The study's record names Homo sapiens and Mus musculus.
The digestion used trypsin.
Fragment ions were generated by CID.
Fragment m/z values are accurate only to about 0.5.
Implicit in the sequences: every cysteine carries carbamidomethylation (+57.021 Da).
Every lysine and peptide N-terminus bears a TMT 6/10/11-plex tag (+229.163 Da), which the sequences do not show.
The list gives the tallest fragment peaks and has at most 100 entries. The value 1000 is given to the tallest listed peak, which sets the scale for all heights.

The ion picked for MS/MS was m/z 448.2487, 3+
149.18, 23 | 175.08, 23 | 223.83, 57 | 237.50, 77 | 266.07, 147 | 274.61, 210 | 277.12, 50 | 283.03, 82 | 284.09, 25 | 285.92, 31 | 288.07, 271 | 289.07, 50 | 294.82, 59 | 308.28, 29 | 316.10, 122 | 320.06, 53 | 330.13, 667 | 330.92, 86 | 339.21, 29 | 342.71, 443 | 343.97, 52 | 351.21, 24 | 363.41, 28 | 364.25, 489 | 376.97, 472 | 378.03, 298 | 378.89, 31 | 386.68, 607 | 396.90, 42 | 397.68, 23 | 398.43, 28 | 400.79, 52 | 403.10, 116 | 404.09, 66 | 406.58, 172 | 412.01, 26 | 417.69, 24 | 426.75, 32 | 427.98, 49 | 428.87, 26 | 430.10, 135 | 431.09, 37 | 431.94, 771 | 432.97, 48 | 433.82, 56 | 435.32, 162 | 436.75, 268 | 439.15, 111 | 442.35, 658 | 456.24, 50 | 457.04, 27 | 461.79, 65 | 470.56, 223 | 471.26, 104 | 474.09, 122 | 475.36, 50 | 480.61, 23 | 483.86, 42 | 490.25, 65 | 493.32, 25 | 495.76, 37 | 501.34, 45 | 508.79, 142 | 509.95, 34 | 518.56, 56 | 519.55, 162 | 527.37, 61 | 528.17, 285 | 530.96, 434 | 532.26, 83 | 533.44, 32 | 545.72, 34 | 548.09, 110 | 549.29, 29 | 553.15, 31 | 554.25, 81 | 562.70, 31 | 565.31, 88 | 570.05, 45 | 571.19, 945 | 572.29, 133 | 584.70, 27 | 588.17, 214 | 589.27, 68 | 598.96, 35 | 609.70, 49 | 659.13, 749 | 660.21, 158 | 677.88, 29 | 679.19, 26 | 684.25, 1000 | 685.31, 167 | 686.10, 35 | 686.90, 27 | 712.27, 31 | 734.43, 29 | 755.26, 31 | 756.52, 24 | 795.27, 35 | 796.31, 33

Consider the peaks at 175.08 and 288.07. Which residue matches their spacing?
The peaks are 112.99 apart, matching leucine or isoleucine (L/I) with residue mass 113.08.

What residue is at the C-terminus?
Residue: arginine (R).

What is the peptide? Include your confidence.
LMGQMHQLR
How sure: 0.90
Alternatives: none found

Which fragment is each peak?
175.08: y1, 288.07: y2, 330.13: b4 2+, 342.71: y5 2+, 386.68: b5-H2O 2+, 406.58: y6 2+, 435.32: y7 2+, 442.35: p-H2O 3+, 474.09: b2, 528.17: b7 2+, 530.96: b3, 553.15: y4, 659.13: b4, 660.21: b4 13C, 684.25: y5, 685.31: y5 13C

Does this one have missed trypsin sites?
No missed sites.

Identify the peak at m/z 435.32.
The peak at m/z 435.32 is y7 2+: the last 7 residues (GQMHQLR), charge 2+.